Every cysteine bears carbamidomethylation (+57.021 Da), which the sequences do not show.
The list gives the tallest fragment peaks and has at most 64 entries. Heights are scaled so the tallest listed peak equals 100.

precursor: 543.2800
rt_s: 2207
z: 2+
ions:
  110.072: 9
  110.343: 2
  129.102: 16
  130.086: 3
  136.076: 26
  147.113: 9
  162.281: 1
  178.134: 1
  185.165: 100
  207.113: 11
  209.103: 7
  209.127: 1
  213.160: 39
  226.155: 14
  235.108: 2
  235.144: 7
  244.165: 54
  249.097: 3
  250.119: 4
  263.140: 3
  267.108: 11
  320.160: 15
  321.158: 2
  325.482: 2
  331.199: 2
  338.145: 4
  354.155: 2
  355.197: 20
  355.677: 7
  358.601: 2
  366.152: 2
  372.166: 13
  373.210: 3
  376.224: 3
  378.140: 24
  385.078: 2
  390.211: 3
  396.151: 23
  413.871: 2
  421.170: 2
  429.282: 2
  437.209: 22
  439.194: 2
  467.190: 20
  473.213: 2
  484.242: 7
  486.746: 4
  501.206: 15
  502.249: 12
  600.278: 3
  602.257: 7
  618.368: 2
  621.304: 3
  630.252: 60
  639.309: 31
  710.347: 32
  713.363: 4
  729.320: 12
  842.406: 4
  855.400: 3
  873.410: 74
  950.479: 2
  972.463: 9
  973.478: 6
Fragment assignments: 147.113 y1 +K | 244.165 y2 +P | 373.210 y3 +E | 502.249 y4 +Q[+0.9840] | 639.309 y5 +H | 320.160 y5²⁺ | 710.347 y6 +A | 355.677 y6²⁺ | 873.410 y7 +Y | 437.209 y7²⁺ | 486.746 y8²⁺ +V | 213.160 b2 +IV | 376.224 b3 +Y | 713.363 b6 +AHQ[+0.9840] | 842.406 b7 +E | 129.102 y1-H2O | 130.086 y1-NH3 | 226.155 y2-H2O | 355.197 y3-H2O | 484.242 y4-H2O | 621.304 y5-H2O | 855.400 y7-H2O | 185.165 a2 | 207.113 YA-CO internal | 209.103 AH internal | 235.108 YA internal | 235.144 VY-CO internal | 263.140 VY internal | 267.108 HQ[+0.9840] internal | 338.145 AHQ[+0.9840] internal | 372.166 YAH internal | 378.140 HQ[+0.9840]E-H2O internal | 396.151 HQ[+0.9840]E internal | 467.190 AHQ[+0.9840]E internal | 501.206 YAHQ[+0.9840] internal | 110.072 H immonium | 136.076 Y immonium
Best hit: IVYAHQ[+0.9840]EPK
Estimated confidence: probable
Chemical formula: C50H76N12O15; Calculated mass: 1084.5553 Da; Explained intensity: 83%; Protein match: Ribosyldihydronicotinamide dehydrogenase [quinone] (NQO2, P16083); Location: 8-16; Organism: Homo sapiens; Measured neutral mass: 1084.545 Da

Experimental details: Origin (species): Homo sapiens. Ion dissociation was performed by HCD.